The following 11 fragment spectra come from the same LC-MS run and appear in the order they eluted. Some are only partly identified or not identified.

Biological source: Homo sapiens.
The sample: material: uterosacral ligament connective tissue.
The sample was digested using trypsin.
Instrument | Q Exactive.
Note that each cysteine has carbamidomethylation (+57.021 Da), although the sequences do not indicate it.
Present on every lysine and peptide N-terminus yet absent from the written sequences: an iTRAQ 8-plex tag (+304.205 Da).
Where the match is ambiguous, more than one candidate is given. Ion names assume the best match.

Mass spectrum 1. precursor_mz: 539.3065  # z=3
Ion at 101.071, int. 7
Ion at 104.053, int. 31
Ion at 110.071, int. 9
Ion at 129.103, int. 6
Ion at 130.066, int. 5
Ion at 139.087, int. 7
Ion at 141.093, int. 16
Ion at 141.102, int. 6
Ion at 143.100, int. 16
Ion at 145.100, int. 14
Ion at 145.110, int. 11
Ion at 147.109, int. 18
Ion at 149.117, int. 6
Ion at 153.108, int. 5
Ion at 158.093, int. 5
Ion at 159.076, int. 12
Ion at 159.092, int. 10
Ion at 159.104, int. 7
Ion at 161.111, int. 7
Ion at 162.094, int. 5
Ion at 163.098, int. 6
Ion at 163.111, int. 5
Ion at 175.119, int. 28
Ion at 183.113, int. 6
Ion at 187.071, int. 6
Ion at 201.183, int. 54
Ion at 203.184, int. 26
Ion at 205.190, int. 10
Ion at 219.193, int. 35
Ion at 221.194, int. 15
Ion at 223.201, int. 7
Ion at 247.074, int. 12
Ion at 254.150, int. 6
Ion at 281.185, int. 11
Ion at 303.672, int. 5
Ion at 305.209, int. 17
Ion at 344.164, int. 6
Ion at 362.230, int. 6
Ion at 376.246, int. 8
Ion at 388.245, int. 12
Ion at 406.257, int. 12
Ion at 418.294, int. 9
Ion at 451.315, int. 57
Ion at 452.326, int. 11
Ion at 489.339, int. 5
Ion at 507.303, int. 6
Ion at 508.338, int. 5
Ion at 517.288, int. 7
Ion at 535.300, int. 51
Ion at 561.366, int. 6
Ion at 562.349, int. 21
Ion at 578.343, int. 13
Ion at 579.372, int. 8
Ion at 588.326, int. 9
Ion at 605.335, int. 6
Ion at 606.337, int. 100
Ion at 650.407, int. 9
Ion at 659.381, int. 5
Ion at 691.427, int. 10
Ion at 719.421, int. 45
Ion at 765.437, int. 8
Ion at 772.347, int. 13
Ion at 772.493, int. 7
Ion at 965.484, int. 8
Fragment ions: y1 +K at 451.315; y2 +Q at 579.372; y3 +A at 650.407; y4 +D at 765.437; b1 +T at 406.257; b2 +E at 535.300; b3 +A at 606.337; b4 +L at 719.421; b6 +MD at 965.484; y2-18 at 561.366; y2-17 at 562.349; b2-18 at 517.288; b3-18 at 588.326; a2 at 507.303; a3 at 578.343; a4 at 691.427; internal-DA-28 at 159.076; internal-DA at 187.071; internal-MD at 247.074; imm Q at 101.071; imm M at 104.053; intact tag at 305.209
Top hit: TEALMDAQK with an M+1 precursor (99%)
Protein's organism: Homo sapiens

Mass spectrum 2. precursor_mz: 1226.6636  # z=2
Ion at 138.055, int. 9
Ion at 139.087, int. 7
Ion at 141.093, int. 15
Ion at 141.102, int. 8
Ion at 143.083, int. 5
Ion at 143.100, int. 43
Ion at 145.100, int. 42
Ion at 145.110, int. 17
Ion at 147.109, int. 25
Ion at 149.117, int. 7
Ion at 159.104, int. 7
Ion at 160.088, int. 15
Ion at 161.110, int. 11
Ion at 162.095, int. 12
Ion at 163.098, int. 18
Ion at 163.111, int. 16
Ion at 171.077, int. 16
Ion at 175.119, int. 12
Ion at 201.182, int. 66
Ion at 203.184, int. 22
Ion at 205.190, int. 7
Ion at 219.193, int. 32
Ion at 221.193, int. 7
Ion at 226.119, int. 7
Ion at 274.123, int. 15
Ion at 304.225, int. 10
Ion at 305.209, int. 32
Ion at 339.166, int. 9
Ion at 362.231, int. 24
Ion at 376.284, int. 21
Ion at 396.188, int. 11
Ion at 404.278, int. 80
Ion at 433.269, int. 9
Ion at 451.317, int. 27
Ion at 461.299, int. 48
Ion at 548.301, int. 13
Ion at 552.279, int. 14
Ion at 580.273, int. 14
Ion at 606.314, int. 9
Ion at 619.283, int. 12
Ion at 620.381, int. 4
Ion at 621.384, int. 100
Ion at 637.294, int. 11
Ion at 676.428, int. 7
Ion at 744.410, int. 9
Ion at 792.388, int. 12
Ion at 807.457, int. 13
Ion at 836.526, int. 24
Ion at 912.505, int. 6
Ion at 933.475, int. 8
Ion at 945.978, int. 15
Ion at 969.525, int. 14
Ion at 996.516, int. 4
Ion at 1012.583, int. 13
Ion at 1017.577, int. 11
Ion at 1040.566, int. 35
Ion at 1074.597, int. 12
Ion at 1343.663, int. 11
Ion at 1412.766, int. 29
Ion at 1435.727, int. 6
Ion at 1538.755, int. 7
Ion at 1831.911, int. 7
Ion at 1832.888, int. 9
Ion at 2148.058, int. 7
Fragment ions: y1 +K at 451.317; y3 +P[+15.9949]G at 621.384; y5 +GE at 807.457; y7 +PL at 1017.577; y8 +G at 1074.597; y12 at 1412.766; y19^2+ at 996.516; b1 +V at 404.278; b2 +G at 461.299; b5 +P[+15.9949]P[+15.9949]G at 744.410; b7 +PA at 912.505; b8 +G at 969.525; b9 +A at 1040.566; b14 at 1435.727; b18 at 1831.911; a1 at 376.284; internal-GPA at 226.119; internal-P[+15.9949]GPA at 339.166; internal-P[+15.9949]GPAG at 396.188; intact tag at 305.209
Top hit: VGP[+15.9949]P[+15.9949]GPAGAP[+15.9949]GPAGPLGEP[+15.9949]GK (65%)

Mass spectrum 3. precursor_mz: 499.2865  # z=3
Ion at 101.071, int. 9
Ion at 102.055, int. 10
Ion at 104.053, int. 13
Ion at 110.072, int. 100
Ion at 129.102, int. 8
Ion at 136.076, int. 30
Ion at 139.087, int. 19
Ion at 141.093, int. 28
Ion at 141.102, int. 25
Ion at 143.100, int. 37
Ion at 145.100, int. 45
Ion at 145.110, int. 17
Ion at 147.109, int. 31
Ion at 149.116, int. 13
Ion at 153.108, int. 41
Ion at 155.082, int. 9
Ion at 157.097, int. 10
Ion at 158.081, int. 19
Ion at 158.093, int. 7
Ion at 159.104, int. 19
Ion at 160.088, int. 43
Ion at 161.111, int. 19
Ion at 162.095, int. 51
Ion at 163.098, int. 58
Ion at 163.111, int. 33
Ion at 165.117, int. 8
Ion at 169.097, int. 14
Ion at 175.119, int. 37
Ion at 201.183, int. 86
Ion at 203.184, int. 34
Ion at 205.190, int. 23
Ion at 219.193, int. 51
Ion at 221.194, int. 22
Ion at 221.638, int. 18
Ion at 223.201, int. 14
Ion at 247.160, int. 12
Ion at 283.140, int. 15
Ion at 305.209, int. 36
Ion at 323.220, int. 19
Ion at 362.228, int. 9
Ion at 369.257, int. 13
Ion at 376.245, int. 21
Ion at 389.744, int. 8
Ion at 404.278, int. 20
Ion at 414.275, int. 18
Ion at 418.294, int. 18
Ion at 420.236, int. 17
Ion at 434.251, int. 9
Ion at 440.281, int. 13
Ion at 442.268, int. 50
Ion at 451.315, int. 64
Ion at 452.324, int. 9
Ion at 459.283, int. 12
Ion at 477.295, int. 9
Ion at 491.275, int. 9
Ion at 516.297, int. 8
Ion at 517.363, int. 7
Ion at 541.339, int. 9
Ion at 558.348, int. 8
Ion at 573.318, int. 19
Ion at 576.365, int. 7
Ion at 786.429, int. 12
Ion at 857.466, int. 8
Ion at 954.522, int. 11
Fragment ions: y1 +R at 175.119; y4 +PLM at 516.297; y5 +G at 573.318; y7 +NV at 786.429; y8 +A at 857.466; y9 +P at 954.522; b1 +H at 442.268; b1^2+ at 221.638; b2 +V at 541.339; y1-17 at 158.093; a1 at 414.275; internal-PAN at 283.140; imm M at 104.053; imm H at 110.072
Top hit: HVPANVGPLMR with an M+1 precursor (99%)
Protein's organism: Homo sapiens

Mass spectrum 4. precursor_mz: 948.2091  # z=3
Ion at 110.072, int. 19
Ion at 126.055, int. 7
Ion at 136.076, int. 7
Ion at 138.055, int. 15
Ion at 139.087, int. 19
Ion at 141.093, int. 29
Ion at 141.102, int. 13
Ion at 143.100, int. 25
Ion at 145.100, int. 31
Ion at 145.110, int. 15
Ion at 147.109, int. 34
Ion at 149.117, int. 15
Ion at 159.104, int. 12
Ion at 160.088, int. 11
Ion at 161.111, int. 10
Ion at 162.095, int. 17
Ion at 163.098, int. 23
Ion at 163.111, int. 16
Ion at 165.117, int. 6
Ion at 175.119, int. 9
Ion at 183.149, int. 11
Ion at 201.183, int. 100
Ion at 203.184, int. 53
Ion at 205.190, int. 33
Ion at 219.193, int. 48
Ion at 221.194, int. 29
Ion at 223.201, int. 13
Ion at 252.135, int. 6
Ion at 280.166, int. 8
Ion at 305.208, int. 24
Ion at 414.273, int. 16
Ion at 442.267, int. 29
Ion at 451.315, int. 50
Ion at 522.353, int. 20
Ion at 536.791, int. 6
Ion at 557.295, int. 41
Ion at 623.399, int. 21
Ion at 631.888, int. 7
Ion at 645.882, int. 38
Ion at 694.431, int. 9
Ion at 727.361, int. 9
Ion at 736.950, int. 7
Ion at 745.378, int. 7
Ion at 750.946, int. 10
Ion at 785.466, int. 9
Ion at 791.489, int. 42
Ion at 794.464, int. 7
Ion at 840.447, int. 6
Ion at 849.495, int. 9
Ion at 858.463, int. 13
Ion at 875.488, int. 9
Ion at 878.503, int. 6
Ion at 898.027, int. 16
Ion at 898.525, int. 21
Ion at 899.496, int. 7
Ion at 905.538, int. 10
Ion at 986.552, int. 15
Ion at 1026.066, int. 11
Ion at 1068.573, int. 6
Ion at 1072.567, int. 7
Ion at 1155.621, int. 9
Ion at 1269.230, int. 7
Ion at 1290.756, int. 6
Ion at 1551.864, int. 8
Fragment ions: y1 +K at 451.315; y2 +A at 522.353; y3 +T at 623.399; y4 +A at 694.431; y5 +P at 791.489; y6 +N at 905.538; y8 +SY at 1155.621; y12 at 1551.864; b1 +H at 442.267; b2 +D at 557.295; b4 +TS at 745.378; b5 +L at 858.463; b6 +K at 1290.756; b6^2+ at 645.882; b8^2+ +PI at 750.946; b9^2+ +S at 794.464; b13^2+ at 1026.066; b4-18 at 727.361; b5-18 at 840.447; b9-18^2+ at 785.466; b11-18^2+ at 878.503; a1 at 414.273; imm H at 110.072; imm Y at 136.076; intact tag at 305.208
Top hit: HDTSLKPISVSYNPATAK with an M+1 precursor (99%)
Protein's organism: Homo sapiens

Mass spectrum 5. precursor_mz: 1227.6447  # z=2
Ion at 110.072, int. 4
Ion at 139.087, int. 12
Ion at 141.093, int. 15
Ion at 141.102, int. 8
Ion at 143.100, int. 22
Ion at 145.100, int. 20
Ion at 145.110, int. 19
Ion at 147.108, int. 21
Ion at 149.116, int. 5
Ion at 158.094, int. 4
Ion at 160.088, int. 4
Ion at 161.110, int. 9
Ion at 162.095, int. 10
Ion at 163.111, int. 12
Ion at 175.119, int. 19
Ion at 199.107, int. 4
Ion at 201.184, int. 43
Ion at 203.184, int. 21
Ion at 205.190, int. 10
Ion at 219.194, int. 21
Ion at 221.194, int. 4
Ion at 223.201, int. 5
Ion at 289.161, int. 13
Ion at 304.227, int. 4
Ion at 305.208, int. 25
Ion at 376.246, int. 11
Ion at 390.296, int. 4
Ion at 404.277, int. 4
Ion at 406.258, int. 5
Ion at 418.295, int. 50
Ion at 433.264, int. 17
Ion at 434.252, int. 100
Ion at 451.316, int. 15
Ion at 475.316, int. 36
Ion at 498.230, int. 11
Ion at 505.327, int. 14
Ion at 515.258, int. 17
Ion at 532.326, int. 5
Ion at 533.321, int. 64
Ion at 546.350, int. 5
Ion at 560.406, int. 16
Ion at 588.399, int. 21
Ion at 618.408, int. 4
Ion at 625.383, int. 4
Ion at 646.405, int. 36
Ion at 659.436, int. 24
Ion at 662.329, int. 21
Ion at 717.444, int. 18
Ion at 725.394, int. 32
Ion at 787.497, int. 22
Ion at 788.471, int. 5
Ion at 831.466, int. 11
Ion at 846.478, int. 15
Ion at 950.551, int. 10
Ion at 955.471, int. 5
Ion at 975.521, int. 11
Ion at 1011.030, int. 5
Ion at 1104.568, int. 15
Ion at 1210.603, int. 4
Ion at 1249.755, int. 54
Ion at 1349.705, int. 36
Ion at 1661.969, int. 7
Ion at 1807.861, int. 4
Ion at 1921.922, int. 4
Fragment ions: y1 +R at 175.119; y2 +N at 289.161; y4 +PE at 515.258; y6 +PL at 725.394; y8 +TE at 955.471; y12 at 1349.705; y16 at 1807.861; b1 +E at 434.252; b2 +V at 533.321; b3 +I at 646.405; b4 +A at 717.444; b5 +E at 846.478; b6 +E at 975.521; b7 +E at 1104.568; y1-17 at 158.094; y4-17 at 498.230; a1 at 406.258; a2 at 505.327; a3 at 618.408
Top hit: EVIAEEEPPTVTEPLPENR with an M+1 precursor (99%)
Protein's organism: Homo sapiens

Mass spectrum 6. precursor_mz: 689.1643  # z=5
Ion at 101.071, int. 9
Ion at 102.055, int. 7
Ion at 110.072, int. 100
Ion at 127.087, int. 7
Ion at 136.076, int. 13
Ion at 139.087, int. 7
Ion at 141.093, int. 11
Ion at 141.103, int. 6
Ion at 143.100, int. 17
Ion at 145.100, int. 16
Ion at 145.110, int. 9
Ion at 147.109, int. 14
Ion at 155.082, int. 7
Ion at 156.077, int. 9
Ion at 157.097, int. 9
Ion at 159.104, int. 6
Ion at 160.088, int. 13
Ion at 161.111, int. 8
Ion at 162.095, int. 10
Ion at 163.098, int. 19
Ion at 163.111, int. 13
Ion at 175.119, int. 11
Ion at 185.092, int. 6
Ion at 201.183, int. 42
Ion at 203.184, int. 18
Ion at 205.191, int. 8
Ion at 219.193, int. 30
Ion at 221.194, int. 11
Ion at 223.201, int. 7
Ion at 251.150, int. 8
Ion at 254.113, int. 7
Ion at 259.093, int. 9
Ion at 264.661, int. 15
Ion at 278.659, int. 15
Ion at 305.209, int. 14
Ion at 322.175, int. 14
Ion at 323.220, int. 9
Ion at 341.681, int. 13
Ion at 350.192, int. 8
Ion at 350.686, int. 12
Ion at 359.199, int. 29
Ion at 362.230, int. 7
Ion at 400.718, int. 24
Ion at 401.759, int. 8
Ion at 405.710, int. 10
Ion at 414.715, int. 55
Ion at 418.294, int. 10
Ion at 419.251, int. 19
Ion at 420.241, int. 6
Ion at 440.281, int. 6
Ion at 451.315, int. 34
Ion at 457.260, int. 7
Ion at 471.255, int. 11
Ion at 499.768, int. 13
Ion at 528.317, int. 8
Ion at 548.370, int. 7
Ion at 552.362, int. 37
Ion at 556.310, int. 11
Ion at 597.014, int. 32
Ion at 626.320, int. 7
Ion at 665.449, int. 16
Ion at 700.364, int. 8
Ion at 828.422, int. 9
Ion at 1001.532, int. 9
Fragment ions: y1 +K at 451.315; y2 +T at 552.362; y3 +L at 665.449; y4^2+ +H at 401.759; y14^2+ at 1001.532; b1 +G at 362.230; b2 +G at 419.251; b3 +H at 556.310; b3^2+ at 278.659; b4^2+ +S at 322.175; b5 +G at 700.364; b5^2+ at 350.686; b6 +Q at 828.422; b6^2+ at 414.715; b7^2+ +L at 471.255; b8^2+ +G at 499.768; b5-18^2+ at 341.681; b6-18^2+ at 405.710; b11-18^2+ at 626.320; a3 at 528.317; internal-GP-28 at 127.087; internal-GP at 155.082; internal-PS-28 at 157.097; internal-PS at 185.092; internal-HL at 251.150; imm Q at 101.071; imm E at 102.055; imm H at 110.072; intact tag at 305.209
Top hit: GGHSGQLGPSSVAPSFRPEDELEHLTK with an M+1 precursor (99%)
Protein's organism: Homo sapiens

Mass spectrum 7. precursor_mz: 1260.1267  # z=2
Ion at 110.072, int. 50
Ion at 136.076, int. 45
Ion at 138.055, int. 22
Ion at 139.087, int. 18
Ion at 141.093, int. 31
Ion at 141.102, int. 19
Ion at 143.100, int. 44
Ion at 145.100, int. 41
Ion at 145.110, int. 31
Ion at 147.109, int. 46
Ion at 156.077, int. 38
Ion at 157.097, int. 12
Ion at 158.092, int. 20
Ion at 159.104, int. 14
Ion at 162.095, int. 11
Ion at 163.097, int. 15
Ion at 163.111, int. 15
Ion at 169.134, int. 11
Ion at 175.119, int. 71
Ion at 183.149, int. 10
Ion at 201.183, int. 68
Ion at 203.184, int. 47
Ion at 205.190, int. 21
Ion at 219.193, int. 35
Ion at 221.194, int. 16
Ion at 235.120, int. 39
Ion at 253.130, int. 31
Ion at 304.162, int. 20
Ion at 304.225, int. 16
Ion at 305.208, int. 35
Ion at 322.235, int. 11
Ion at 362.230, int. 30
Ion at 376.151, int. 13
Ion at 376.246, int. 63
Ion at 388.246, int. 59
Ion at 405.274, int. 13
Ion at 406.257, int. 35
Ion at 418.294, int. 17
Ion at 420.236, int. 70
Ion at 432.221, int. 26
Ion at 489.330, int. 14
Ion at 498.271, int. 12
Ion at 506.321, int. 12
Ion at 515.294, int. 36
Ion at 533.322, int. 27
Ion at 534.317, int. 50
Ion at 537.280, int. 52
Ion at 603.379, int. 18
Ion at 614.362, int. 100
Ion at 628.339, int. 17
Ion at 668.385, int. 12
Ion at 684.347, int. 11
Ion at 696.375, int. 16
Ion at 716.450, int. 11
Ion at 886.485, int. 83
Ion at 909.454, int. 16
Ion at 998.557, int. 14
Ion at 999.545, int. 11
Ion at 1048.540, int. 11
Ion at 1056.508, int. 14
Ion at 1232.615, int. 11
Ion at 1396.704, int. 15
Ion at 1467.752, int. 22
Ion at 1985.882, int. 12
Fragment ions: y1 +R at 175.119; y5 at 515.294; y6 +V at 614.362; y11 at 1232.615; b1 +T at 406.257; b2 +Q at 534.317; b5 +PYD at 909.454; y1-17 at 158.092; y5-17 at 498.271; a2 at 506.321; a3 at 603.379; internal-PYD at 376.151; imm Y at 136.076
Top hit: TQPYDVYDQVEFDVPVGSR with an M+1 precursor (90%)
Protein's organism: Homo sapiens

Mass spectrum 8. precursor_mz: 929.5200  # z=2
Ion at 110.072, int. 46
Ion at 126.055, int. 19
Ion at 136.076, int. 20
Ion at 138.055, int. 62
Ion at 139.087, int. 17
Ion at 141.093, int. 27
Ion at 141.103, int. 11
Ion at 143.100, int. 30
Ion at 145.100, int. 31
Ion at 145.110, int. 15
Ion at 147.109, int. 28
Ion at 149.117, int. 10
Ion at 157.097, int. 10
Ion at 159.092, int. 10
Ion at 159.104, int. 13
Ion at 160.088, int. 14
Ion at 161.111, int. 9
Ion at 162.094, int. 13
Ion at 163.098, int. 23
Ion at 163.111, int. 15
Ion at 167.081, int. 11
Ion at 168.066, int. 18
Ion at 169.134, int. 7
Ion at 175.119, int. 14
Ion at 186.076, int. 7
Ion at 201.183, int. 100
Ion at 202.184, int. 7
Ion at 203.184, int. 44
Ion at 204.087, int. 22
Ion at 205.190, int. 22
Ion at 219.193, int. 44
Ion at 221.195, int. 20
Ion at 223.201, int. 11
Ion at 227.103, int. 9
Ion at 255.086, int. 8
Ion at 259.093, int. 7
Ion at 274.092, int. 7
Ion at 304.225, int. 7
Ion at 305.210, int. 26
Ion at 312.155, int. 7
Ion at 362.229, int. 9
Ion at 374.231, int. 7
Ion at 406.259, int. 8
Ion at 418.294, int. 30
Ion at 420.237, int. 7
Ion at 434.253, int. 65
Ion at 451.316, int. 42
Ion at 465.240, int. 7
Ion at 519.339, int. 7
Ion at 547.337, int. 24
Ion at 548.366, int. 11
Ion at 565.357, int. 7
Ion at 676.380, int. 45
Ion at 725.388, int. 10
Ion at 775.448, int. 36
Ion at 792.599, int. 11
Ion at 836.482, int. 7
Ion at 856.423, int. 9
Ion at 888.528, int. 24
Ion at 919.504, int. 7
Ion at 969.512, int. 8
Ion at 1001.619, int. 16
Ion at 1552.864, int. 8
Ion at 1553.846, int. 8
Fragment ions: y1 +K at 451.316; y2 +N at 565.357; y3 +C at 725.388; y4 +M at 856.423; y5 +L at 969.512; b1 +E at 434.253; b2 +L at 547.337; b3 +E at 676.380; b4 +V at 775.448; b5 +L at 888.528; b6 +L at 1001.619; a1 at 406.259; a2 at 519.339; intact tag at 305.210
Top hit: ELEVLLMCNK with an M+1 precursor (99%)
Protein's organism: Homo sapiens

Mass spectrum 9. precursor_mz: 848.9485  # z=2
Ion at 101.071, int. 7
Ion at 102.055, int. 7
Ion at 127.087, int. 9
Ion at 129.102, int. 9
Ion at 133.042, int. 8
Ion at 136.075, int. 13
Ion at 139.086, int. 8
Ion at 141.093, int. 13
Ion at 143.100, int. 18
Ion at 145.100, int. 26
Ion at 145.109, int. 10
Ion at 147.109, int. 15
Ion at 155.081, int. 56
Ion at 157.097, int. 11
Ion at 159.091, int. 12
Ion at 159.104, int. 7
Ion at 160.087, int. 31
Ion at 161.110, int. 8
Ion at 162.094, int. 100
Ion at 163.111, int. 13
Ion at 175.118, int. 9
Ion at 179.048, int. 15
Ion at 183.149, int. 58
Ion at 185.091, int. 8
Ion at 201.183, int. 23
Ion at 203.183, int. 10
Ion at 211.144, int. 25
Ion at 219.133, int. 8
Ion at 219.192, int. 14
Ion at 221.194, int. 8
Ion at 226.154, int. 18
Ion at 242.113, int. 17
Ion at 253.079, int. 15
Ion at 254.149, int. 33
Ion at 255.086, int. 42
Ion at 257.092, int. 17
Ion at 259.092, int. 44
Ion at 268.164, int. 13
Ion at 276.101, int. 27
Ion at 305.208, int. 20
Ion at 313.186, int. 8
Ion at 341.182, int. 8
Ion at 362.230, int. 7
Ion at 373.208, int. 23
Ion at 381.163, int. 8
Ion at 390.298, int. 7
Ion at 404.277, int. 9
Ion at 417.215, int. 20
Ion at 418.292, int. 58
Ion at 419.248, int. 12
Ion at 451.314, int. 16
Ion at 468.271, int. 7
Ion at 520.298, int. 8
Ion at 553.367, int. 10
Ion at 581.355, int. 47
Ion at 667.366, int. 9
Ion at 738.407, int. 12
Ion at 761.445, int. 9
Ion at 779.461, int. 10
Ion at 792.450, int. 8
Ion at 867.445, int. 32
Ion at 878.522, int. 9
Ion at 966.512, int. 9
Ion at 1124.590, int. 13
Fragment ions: y2 +VT at 219.133; y4 +PG at 373.208; b1 +N at 419.248; b2 +T at 520.298; b3 +F at 667.366; b4 +A at 738.407; b5 +E at 867.445; b6 +V at 966.512; b8 +TG at 1124.590; y1-18 at 102.055; intact tag at 305.208
Top hit: NTFAEVTGLSPGVT (75%)

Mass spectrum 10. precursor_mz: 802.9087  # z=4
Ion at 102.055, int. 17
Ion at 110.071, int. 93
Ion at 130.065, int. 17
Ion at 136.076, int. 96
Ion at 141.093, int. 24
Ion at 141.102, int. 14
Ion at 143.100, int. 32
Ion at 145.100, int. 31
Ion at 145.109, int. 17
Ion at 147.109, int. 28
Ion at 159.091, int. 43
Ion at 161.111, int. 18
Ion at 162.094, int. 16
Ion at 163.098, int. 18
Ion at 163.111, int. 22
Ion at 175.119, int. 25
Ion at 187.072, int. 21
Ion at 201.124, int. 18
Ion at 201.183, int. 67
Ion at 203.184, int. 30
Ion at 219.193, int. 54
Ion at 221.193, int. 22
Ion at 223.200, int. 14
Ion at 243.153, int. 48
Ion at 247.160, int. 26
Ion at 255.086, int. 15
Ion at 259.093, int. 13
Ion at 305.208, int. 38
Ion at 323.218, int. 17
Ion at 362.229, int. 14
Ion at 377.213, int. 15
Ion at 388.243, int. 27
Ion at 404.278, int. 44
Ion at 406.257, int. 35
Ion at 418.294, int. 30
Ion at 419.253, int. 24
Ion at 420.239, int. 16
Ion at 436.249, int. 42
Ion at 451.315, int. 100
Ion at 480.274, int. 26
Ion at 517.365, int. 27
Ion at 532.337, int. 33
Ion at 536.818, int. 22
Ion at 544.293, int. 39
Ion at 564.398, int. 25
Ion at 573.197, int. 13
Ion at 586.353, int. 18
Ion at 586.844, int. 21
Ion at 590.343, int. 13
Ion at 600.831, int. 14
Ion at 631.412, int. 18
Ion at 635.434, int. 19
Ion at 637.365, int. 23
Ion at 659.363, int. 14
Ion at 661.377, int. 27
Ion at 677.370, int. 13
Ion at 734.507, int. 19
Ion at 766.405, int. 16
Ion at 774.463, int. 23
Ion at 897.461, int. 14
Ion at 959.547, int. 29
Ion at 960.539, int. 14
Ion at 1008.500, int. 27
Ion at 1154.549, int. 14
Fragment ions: y1 +R at 175.119; y3 +TT at 377.213; y5 +FL at 637.365; y6 +E at 766.405; y8 +NQ at 1008.500; b1 +T at 406.257; b3 +PS at 590.343; b4 +S at 677.370; b6 +YG at 897.461; b9 +AGE at 1154.549; b4-18 at 659.363; imm E at 102.055; imm Y at 136.076
Top hit: TPSSYGAGELLDFSLADAVNQEFLTTR with an M+2 precursor (90%)
Protein's organism: Homo sapiens

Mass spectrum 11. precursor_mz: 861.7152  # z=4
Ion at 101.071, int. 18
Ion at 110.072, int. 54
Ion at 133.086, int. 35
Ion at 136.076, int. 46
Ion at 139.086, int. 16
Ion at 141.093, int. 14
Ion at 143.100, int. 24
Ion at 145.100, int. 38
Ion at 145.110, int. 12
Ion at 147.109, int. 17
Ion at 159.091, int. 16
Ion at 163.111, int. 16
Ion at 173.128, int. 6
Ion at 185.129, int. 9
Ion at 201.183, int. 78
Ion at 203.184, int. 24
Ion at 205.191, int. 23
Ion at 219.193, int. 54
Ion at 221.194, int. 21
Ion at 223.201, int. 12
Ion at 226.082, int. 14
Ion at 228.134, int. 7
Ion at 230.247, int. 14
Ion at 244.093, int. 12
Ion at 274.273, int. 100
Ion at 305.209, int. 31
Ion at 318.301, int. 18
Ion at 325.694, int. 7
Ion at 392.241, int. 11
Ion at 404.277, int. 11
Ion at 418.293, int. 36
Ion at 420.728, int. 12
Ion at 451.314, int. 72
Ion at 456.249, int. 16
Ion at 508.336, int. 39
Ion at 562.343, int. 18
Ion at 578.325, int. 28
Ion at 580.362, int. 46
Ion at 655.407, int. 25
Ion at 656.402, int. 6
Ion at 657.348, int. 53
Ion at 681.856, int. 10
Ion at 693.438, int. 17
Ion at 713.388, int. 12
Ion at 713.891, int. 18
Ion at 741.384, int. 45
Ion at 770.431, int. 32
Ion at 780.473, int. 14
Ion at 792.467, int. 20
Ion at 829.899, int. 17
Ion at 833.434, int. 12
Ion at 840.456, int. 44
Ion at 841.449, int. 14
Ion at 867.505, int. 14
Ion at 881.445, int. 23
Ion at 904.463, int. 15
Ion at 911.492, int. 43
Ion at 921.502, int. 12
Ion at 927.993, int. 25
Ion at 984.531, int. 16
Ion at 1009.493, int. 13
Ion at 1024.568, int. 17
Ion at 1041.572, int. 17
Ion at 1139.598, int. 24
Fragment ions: y1 +K at 451.314; y2 +G at 508.336; y3 +F at 655.407; y4 +H at 792.467; y5 +E at 921.502; y9^2+ at 681.856; b1 +S at 392.241; b7^2+ at 657.348; b8^2+ +L at 713.891; b9^2+ +I at 770.431; b11^2+ +WE at 927.993; b12^2+ +L at 984.531; imm Q at 101.071; imm H at 110.072; imm W at 159.091; intact tag at 305.209
Top hit: SMGGKEDLIWELLNQAQEHFGK with an M+1 precursor (85%); alternatively SMGGKEDLIWELLN[+0.9840]QAQEHFGK (5%)
Either deamidation, or the instrument picked a heavier isotope.
Protein's organism: Homo sapiens